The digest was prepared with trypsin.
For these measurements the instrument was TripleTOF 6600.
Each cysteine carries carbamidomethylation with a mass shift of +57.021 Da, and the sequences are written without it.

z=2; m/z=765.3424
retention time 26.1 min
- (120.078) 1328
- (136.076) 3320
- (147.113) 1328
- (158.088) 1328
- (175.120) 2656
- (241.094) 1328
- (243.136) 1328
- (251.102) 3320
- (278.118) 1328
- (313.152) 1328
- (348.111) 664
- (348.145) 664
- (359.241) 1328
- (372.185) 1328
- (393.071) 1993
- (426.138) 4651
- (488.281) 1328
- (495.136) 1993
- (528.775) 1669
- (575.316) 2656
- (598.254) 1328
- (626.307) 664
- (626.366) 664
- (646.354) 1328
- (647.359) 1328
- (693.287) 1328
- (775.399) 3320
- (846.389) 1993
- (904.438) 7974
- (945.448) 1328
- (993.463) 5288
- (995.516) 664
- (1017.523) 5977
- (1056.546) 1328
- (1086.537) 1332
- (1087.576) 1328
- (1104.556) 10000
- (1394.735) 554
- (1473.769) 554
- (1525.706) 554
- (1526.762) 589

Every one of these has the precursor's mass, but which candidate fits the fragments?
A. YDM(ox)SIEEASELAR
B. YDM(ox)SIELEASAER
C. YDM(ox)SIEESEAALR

The answer is YDM(ox)SIEEASELAR, option A. A count of matched b and y ions gives 11 for A, 7 for B and 9 for C.

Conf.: firm, 99%
Peak annotations:
1104.56: y10
904.44: y8
1017.52: y9
426.14: b3
136.08: Imm-Y
251.10: a2
775.40: y7
175.12: y1
575.32: y5
1086.54: y10-H2O
243.14: IE internal
359.24: y3
488.28: y4
646.35: y6
626.31: y11^2